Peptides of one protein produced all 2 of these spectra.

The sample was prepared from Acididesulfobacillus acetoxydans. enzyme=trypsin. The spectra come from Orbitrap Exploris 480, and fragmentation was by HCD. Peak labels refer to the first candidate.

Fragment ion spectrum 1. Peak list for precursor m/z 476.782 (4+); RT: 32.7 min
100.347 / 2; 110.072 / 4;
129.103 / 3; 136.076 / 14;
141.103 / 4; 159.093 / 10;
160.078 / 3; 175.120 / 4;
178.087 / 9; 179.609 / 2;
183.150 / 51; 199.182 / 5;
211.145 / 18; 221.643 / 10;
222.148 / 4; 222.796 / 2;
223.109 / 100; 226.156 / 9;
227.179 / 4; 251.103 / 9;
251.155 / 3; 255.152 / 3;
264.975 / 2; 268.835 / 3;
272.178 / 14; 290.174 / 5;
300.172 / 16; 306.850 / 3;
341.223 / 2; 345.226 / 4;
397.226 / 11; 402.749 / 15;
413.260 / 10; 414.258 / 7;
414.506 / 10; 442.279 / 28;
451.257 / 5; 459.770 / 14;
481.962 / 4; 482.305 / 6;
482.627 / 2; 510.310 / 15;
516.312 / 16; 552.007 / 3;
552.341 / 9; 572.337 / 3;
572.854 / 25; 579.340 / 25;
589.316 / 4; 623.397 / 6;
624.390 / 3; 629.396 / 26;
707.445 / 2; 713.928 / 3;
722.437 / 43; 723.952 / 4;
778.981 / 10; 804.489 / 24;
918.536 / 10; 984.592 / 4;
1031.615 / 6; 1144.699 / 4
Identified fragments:
175.120 y1 +R
345.226 y3 +AV
442.279 y4 +P
221.643 y4^2
579.340 y5 +H
290.174 y5^2
707.445 y6 +K
804.489 y7 +P
402.749 y7^2
268.835 y7^3
918.536 y8 +N
459.770 y8^2
306.850 y8^3
1031.615 y9 +L
516.312 y9^2
1144.699 y10 +L
572.854 y10^2
629.396 y11^2 +L
722.437 y12^2 +W
481.962 y12^3
778.981 y13^2 +I
552.007 y14^3 +P
414.258 y14^4
251.103 b2 +SY
451.257 y8-NH3^2
713.928 y12-NH3^2
223.109 a2
183.150 int(PI-CO)
199.182 int(LL-CO)
211.145 int(PI)
226.156 int(PK)
227.179 int(LL)
272.178 int(IW-CO)
300.172 int(IW)
341.223 int(LLN)
397.226 int(PIW)
413.260 int(IWL)
510.310 int(PIWL)
623.397 int(PIWLL)
110.072 immonium H
136.076 immonium Y
159.093 immonium W
414.506 y14^4 13C
Matches:
- SYPIWLLLNPKHPAVR: 99%

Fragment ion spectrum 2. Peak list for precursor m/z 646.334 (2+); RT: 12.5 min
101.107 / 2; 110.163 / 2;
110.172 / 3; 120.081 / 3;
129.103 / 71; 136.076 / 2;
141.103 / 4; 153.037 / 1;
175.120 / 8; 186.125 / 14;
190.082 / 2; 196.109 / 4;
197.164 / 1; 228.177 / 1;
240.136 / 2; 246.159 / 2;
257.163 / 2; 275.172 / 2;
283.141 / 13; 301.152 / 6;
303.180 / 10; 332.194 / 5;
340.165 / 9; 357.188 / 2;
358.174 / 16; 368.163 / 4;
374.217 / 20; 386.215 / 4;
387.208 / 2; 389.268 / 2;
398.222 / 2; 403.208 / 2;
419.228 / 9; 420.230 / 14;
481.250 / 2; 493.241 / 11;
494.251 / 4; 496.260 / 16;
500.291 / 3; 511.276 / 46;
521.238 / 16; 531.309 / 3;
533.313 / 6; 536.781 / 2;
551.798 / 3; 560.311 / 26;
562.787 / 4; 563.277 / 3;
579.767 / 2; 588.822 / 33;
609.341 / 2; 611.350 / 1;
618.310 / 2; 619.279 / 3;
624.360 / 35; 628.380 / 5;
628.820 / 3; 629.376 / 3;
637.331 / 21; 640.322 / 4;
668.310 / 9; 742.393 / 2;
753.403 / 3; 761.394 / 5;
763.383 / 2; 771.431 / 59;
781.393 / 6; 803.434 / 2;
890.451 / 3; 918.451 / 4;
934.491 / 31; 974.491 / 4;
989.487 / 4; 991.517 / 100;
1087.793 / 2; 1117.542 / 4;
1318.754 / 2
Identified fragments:
175.120 y1 +R
246.159 y2 +A
303.180 y3 +G
374.217 y4 +A
511.276 y5 +H
624.360 y6 +L
771.431 y7 +F
386.215 y7^2
934.491 y8 +Y
991.517 y9 +G
496.260 y9^2
560.311 y10^2 +K
588.822 y11^2 +G
301.152 b3 +DGK
358.174 b4 +G
521.238 b5 +Y
668.310 b6 +F
781.393 b7 +L
918.451 b8 +H
989.487 b9 +A
1117.542 b11 +GA
357.188 y4-NH3
494.251 y5-NH3
974.491 y9-NH3
551.798 y10-NH3^2
283.141 b3-H2O
340.165 b4-H2O
763.383 b7-H2O
493.241 a5
890.451 a8
637.331 parent-H2O^2
186.125 int(GK)
368.163 int(GYF)
398.222 int(FLH)
481.250 int(GYFL)
101.107 immonium K
120.081 immonium F
136.076 immonium Y
Matches:
- DGKGYFLHAGAR: 99%

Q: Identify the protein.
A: Uncharacterized protein (DEACI_0572, A0A8S0VVP9).

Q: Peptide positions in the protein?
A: SYPIWLLLNPKHPAVR (17-32), DGKGYFLHAGAR (175-186).

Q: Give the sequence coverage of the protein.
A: 28 of 203 amino acid residues (14%).